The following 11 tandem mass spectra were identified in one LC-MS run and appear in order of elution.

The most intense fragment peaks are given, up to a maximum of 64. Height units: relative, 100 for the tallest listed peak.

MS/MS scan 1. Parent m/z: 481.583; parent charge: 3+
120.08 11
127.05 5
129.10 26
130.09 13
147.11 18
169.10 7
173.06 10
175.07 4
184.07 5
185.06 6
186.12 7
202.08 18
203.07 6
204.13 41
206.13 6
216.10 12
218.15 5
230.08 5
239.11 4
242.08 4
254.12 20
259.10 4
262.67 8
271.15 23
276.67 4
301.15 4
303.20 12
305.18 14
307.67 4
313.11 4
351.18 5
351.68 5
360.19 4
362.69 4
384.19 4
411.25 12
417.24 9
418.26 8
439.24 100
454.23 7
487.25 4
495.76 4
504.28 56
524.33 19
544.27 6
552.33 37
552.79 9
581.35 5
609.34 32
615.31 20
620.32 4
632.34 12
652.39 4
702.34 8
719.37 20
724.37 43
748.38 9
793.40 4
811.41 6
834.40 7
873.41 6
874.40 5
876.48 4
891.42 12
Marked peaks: [(147.11, "y1 +K"), (204.13, "y2 +G"), (303.20, "y3 +V"), (417.24, "y4 +N"), (504.28, "y5 +S"), (632.34, "y6 +Q"), (719.37, "y7 +S"), (360.19, "y7(2+)"), (834.40, "y8 +D"), (891.42, "y9 +G"), (271.15, "b2 +NR"), (439.24, "b4 +PA"), (552.33, "b5 +L"), (276.67, "b5(2+)"), (609.34, "b6 +G"), (305.18, "b6(2+)"), (724.37, "b7 +D"), (362.69, "b7(2+)"), (811.41, "b8 +S"), (129.10, "y1-18"), (130.09, "y1-17"), (186.12, "y2-18"), (487.25, "y5-17"), (615.31, "y6-17"), (307.67, "y6-18(2+)"), (702.34, "y7-17"), (351.68, "y7-17(2+)"), (873.41, "y9-18"), (254.12, "b2-17"), (351.18, "b3-17"), (793.40, "b8-18"), (411.25, "a4"), (524.33, "a5"), (581.35, "a6"), (169.10, "PA internal"), (173.06, "GD internal"), (175.07, "DS-28 internal"), (184.07, "SN-18 internal"), (185.06, "DS-18 internal"), (202.08, "SN internal"), (203.07, "DS internal"), (216.10, "SQ internal"), (301.15, "SNV internal"), (454.23, "PALGD internal")]
Candidate: NRPALGDSQSNVGK
Chance of being right: 0.99
Theoretical neutral mass: 1441.7274 Da | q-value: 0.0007 | Observed mass: 1441.727 Da

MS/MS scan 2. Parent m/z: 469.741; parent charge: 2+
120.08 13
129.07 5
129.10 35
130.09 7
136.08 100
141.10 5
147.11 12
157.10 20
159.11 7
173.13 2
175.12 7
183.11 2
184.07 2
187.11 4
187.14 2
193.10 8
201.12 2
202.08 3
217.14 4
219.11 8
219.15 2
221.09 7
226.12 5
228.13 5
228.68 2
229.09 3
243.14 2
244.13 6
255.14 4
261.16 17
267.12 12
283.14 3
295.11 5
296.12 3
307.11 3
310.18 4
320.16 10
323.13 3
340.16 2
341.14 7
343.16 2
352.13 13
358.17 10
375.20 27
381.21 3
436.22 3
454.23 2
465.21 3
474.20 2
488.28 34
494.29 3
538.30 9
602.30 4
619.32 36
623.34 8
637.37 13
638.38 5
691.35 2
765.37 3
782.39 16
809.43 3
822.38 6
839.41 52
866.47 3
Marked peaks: [(147.11, "y1 +K"), (261.16, "y2 +N"), (375.20, "y3 +N"), (488.28, "y4 +L"), (619.32, "y5 +M"), (782.39, "y6 +Y"), (839.41, "y7 +G"), (157.10, "b2 +VG"), (320.16, "b3 +Y"), (130.09, "y1-17"), (243.14, "y2-18"), (244.13, "y2-17"), (358.17, "y3-17"), (602.30, "y5-17"), (822.38, "y7-17"), (129.10, "a2"), (193.10, "GY-28 internal"), (221.09, "GY internal"), (228.13, "LN internal"), (229.09, "NN internal"), (267.12, "YM-28 internal"), (295.11, "YM internal"), (352.13, "GYM internal"), (465.21, "GYML internal"), (136.08, "imm(Y)")]
Candidate: VGYMLNNK
Chance of being right: 0.99
Theoretical neutral mass: 937.4691 Da | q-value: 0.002 | Observed mass: 937.467 Da

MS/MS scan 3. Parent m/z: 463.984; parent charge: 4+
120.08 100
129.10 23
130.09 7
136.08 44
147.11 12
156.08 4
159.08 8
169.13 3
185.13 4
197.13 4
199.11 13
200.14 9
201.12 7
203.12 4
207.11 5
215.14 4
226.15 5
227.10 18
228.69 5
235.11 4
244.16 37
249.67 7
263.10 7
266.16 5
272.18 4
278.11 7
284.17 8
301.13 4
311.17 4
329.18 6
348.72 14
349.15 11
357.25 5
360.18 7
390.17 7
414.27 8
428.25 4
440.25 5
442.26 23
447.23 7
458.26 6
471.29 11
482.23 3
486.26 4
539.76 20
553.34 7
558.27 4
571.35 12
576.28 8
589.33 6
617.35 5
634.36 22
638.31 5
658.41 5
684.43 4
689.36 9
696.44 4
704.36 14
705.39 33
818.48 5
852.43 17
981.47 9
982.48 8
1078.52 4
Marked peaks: [(147.11, "y1 +K"), (284.17, "y2 +H"), (447.23, "y3 +Y"), (576.28, "y4 +E"), (689.36, "y5 +I"), (852.43, "y6 +Y"), (981.47, "y7 +E"), (1078.52, "y8 +P"), (539.76, "y8(2+)"), (360.18, "y8(3+)"), (200.14, "b2 +KA"), (329.18, "b3 +E"), (442.26, "b4 +I"), (589.33, "b5 +F"), (704.36, "b6 +D"), (129.10, "y1-18"), (130.09, "y1-17"), (266.16, "y2-18"), (558.27, "y4-18"), (482.23, "y7-18(2+)"), (311.17, "b3-18"), (414.27, "a4"), (199.11, "PE-28 internal"), (227.10, "PE internal"), (235.11, "FD-28 internal"), (263.10, "FD internal"), (301.13, "YH internal"), (390.17, "PEY internal"), (120.08, "imm(F)"), (136.08, "imm(Y)")]
Candidate: KAEIFDAPEYIEYHK
Chance of being right: 0.99
Theoretical neutral mass: 1851.9043 Da | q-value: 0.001 | Observed mass: 1851.907 Da

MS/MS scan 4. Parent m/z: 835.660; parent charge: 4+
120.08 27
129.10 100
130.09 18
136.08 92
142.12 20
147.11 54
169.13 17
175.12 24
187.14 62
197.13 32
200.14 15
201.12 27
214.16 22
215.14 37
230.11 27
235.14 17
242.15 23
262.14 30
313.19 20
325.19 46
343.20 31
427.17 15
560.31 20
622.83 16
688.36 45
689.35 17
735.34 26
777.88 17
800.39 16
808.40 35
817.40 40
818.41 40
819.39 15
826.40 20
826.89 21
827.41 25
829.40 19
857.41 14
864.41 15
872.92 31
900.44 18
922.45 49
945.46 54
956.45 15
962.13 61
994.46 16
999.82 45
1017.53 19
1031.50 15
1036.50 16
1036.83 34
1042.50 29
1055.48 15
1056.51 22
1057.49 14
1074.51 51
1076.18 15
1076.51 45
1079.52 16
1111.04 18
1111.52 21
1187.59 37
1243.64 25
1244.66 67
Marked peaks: [(147.11, "y1 +K"), (262.14, "y2 +D"), (560.31, "y5 +ANI"), (688.36, "y7 +GA"), (817.40, "y8 +E"), (945.46, "y10 +GA"), (1074.51, "y11 +E"), (1187.59, "y12 +I"), (808.40, "y16(2+)"), (872.92, "y17(2+) +E"), (922.45, "y18(2+) +V"), (1111.04, "y21(2+) +DYV"), (962.13, "y27(3+)"), (999.82, "y28(3+) +L"), (1042.50, "y29(3+) +Q"), (1076.18, "y30(3+) +T"), (215.14, "b2 +LT"), (343.20, "b3 +Q"), (129.10, "y1-18"), (130.09, "y1-17"), (800.39, "y8-17"), (1057.49, "y11-17"), (864.41, "y17-17(2+)"), (197.13, "b2-18"), (325.19, "b3-18"), (187.14, "a2"), (214.16, "QL-28 internal"), (230.11, "TQ internal"), (242.15, "QL internal"), (136.08, "imm(Y)"), (818.41, "y8 M+1"), (1076.51, "y30(3+) M+1")]
Candidate: LTQLGEEGYKDYVVENGEKIEGAEGAANIDK
Chance of being right: 0.99
Theoretical neutral mass: 3338.6154 Da | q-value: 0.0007 | Observed mass: 3338.611 Da

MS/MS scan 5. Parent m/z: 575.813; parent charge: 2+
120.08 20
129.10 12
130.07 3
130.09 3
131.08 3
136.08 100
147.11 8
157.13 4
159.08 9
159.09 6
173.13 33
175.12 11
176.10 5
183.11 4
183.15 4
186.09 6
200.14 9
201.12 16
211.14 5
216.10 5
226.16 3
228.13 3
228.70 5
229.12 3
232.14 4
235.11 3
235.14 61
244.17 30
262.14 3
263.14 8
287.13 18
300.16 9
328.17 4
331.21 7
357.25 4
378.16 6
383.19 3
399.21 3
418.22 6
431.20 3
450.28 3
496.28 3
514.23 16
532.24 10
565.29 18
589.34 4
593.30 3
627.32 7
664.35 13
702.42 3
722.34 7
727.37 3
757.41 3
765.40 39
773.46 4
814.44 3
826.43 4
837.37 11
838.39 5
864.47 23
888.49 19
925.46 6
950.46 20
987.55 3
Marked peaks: [(147.11, "y1 +K"), (244.17, "y2 +P"), (357.25, "y3 +I"), (589.34, "y5 +MT"), (702.42, "y6 +I"), (773.46, "y7 +A"), (888.49, "y8 +D"), (987.55, "y9 +V"), (263.14, "b2 +YV"), (378.16, "b3 +D"), (129.10, "y1-18"), (130.09, "y1-17"), (226.16, "y2-18"), (235.14, "a2"), (300.16, "DAI internal"), (431.20, "DAIM internal"), (136.08, "imm(Y)")]
Candidate: YVDAIMTIPK
Chance of being right: 0.99
Theoretical neutral mass: 1149.6104 Da | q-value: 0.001 | Observed mass: 1149.611 Da

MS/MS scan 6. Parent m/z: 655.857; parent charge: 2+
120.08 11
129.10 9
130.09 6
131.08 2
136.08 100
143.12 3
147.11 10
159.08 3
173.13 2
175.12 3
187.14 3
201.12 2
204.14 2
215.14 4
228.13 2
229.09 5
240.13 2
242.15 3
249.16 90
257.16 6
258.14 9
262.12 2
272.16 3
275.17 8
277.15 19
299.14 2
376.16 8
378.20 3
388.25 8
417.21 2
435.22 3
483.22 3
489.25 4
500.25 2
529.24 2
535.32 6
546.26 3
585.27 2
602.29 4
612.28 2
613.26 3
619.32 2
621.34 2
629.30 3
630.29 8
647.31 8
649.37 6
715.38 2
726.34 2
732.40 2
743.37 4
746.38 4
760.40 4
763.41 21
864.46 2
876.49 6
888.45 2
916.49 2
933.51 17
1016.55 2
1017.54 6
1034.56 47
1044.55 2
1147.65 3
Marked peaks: [(147.11, "y1 +K"), (275.17, "y2 +Q"), (388.25, "y3 +I"), (535.32, "y4 +F"), (649.37, "y5 +N"), (763.41, "y6 +N"), (876.49, "y7 +I"), (933.51, "y8 +G"), (1034.56, "y9 +T"), (1147.65, "y10 +I"), (277.15, "b2 +YI"), (378.20, "b3 +T"), (435.22, "b4 +G"), (129.10, "y1-18"), (130.09, "y1-17"), (257.16, "y2-18"), (258.14, "y2-17"), (746.38, "y6-17"), (916.49, "y8-17"), (1016.55, "y9-18"), (1017.54, "y9-17"), (417.21, "b4-18"), (249.16, "a2"), (131.08, "TG-28 internal"), (159.08, "TG internal"), (187.14, "IT-28 internal"), (215.14, "IT internal"), (228.13, "IN internal"), (229.09, "NN internal"), (242.15, "IQ internal"), (262.12, "NF internal"), (272.16, "ITG internal"), (376.16, "NNF internal"), (489.25, "INNF internal"), (120.08, "imm(F)"), (136.08, "imm(Y)")]
Candidate: YITGINNFIQK
Chance of being right: 0.99
Theoretical neutral mass: 1309.7030 Da | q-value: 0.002 | Observed mass: 1309.699 Da

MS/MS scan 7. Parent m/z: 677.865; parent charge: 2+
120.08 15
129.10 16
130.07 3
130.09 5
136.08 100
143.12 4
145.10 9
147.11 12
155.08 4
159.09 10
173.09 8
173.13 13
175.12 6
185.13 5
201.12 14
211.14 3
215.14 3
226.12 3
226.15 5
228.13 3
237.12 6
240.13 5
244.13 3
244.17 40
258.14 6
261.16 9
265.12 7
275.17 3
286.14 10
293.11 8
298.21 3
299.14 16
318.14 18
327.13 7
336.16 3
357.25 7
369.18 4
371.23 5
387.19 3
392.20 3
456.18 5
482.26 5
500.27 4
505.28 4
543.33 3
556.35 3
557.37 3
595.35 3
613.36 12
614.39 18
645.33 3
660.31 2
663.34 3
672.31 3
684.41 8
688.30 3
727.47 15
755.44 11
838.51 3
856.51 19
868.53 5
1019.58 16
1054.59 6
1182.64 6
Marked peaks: [(147.11, "y1 +K"), (244.17, "y2 +P"), (357.25, "y3 +L"), (557.37, "y5 +SL"), (614.39, "y6 +G"), (727.47, "y7 +I"), (856.51, "y8 +E"), (1019.58, "y9 +Y"), (1182.64, "y10 +Y"), (173.09, "b2 +AT"), (336.16, "b3 +Y"), (129.10, "y1-18"), (130.09, "y1-17"), (226.15, "y2-18"), (838.51, "y8-18"), (155.08, "b2-18"), (318.14, "b3-18"), (145.10, "a2"), (173.13, "SL-28 internal"), (201.12, "SL internal"), (211.14, "LP internal"), (237.12, "TY-28 internal"), (240.13, "IGS-18 internal"), (258.14, "IGS internal"), (265.12, "TY internal"), (293.11, "YE internal"), (299.14, "YY-28 internal"), (327.13, "YY internal"), (387.19, "EIGS internal"), (456.18, "YYE internal"), (136.08, "imm(Y)")]
Candidate: ATYYEIGSLLPK
Chance of being right: 0.99
Theoretical neutral mass: 1353.7180 Da | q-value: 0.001 | Observed mass: 1353.715 Da

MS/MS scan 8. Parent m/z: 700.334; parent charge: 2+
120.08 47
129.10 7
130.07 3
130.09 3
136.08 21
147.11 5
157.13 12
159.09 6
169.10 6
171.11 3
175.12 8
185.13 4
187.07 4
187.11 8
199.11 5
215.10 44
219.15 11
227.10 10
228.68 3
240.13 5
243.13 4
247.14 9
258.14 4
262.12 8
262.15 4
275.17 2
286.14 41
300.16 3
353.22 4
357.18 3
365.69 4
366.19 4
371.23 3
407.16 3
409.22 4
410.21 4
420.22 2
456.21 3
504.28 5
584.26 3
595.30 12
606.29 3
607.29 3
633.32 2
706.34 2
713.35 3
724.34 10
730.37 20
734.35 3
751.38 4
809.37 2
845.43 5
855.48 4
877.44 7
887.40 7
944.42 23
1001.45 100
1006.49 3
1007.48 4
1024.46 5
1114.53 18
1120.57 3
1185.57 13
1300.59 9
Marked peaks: [(175.12, "y1 +R"), (262.15, "y2 +S"), (409.22, "y3 +F"), (595.30, "y4 +W"), (724.34, "y5 +E"), (887.40, "y6 +Y"), (944.42, "y7 +G"), (1001.45, "y8 +G"), (1114.53, "y9 +L"), (1185.57, "y10 +A"), (1300.59, "y11 +D"), (215.10, "b2 +VD"), (286.14, "b3 +A"), (187.11, "a2"), (258.14, "a3"), (157.13, "AL-28 internal"), (171.11, "LG internal"), (185.13, "AL internal"), (187.07, "DA internal"), (300.16, "DAL internal"), (357.18, "DALG internal"), (120.08, "imm(F)"), (136.08, "imm(Y)"), (159.09, "imm(W)")]
Candidate: VDALGGYEWFSR
Chance of being right: 0.99
Theoretical neutral mass: 1398.6568 Da | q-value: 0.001 | Observed mass: 1398.653 Da
Likely co-fragmented peptide: VFYLGGNPEIEFPETQQK, charge 3, m/z 699.35; its peaks: y1 147.11, b2 247.14, y2 275.17, b3 410.21, y4 504.28, y5 633.32, y6 730.37, b7 751.38, y7 877.44, y8 1006.49

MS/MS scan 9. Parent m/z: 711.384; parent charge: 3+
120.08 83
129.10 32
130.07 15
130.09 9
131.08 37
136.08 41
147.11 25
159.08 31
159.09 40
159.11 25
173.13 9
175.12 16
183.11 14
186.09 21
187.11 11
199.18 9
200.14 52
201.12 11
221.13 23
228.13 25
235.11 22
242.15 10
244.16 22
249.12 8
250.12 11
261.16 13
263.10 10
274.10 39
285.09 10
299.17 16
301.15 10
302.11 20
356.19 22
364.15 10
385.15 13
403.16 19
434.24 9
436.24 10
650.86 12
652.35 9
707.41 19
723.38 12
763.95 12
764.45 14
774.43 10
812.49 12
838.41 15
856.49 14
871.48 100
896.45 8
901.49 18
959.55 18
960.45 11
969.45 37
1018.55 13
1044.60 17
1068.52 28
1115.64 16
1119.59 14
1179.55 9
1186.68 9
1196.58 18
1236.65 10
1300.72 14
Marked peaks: [(147.11, "y1 +K"), (261.16, "y2 +N"), (131.08, "y2(2+)"), (1044.60, "y10"), (1115.64, "y11 +A"), (1186.68, "y12 +A"), (1300.72, "y13 +N"), (650.86, "y13(2+)"), (707.41, "y14(2+) +L"), (763.95, "y15(2+) +I"), (856.49, "y17(2+) +GQ"), (159.08, "b2 +SA"), (274.10, "b3 +D"), (129.10, "y1-18"), (130.09, "y1-17"), (403.16, "b4-18"), (242.15, "GAL internal"), (299.17, "GQI internal"), (120.08, "imm(F)"), (764.45, "y15(2+) M+1")]
Candidate: SADFGQILNAAGALKDVSLNK
Chance of being right: 0.99
Theoretical neutral mass: 2131.1273 Da | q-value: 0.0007 | Observed mass: 2131.130 Da

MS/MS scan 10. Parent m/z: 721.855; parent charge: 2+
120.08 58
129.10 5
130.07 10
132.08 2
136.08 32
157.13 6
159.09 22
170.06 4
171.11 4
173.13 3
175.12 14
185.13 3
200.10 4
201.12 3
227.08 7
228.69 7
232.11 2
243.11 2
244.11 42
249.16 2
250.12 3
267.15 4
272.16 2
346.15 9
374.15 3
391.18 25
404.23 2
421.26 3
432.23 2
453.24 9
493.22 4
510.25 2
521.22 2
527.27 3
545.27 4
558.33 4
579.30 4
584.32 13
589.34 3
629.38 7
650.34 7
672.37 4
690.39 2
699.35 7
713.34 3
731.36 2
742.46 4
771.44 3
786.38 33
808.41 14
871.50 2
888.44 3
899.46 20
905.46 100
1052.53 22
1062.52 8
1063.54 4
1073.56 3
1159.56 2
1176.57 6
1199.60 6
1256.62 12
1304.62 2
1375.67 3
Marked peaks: [(175.12, "y1 +R"), (432.23, "y3 +AW"), (579.30, "y4 +F"), (650.34, "y5 +A"), (808.41, "y7 +SA"), (905.46, "y8 +P"), (453.24, "y8(2+)"), (1052.53, "y9 +F"), (1199.60, "y10 +F"), (1256.62, "y11 +G"), (244.11, "b2 +WG"), (391.18, "b3 +F"), (888.44, "y8-17"), (713.34, "precursor-17(2+)"), (120.08, "imm(F)"), (159.09, "imm(W)")]
Candidate: WGFFPSAAFAWR
Chance of being right: 0.99
Theoretical neutral mass: 1441.6931 Da | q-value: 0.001 | Observed mass: 1441.695 Da
Likely co-fragmented peptide: LGFTGLTVAQNYLSDYFVR, charge 3, m/z 722.04; its peaks: b2 171.11, y3 421.26, y4 584.32, b6 589.34, b7 690.39, y5 699.35, y6 786.38, y7 899.46, y9 1176.57, y11 1375.67

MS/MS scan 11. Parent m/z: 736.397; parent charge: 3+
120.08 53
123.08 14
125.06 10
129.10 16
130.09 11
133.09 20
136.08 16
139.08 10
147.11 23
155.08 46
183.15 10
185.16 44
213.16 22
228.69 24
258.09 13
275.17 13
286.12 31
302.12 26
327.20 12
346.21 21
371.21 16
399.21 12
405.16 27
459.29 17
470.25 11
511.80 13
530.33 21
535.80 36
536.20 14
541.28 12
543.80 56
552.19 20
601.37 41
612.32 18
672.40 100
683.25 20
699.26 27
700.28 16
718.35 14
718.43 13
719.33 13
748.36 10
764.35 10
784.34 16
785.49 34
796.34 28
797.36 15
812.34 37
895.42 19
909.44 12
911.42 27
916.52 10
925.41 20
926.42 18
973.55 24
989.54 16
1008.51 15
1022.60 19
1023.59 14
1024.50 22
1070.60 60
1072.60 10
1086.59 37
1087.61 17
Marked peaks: [(147.11, "y1 +K"), (275.17, "y2 +Q"), (346.21, "y3 +A"), (459.29, "y4 +L"), (530.33, "y5 +A"), (601.37, "y6 +A"), (785.49, "y8 +IA"), (916.52, "y9 +M"), (973.55, "y10 +G"), (1070.60, "y11 +P"), (535.80, "y11(2+)"), (213.16, "b2 +VL"), (470.25, "b4 +PC[Carbamidomethyl]"), (764.35, "b6 +FM[Oxidation]"), (911.42, "b7 +F"), (1024.50, "b8 +L"), (129.10, "y1-18"), (130.09, "y1-17"), (185.16, "a2"), (155.08, "PG internal"), (258.09, "PC[Carbamidomethyl] internal"), (286.12, "PGM internal"), (327.20, "IAAA internal"), (399.21, "IPGM internal"), (405.16, "PC[Carbamidomethyl]F internal"), (541.28, "PGMIAA internal"), (552.19, "PC[Carbamidomethyl]FM[Oxidation] internal"), (812.34, "PC[Carbamidomethyl]FM[Oxidation]FL internal"), (120.08, "imm(F)")]
Candidate: VLPC[Carbamidomethyl]FM[Oxidation]FLIPGMIAAALAQK
Chance of being right: 0.95
Theoretical neutral mass: 2206.1716 Da | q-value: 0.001 | Observed mass: 2206.169 Da

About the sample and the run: The digestion used trypsin. These are HCD spectra acquired on Q Exactive HF.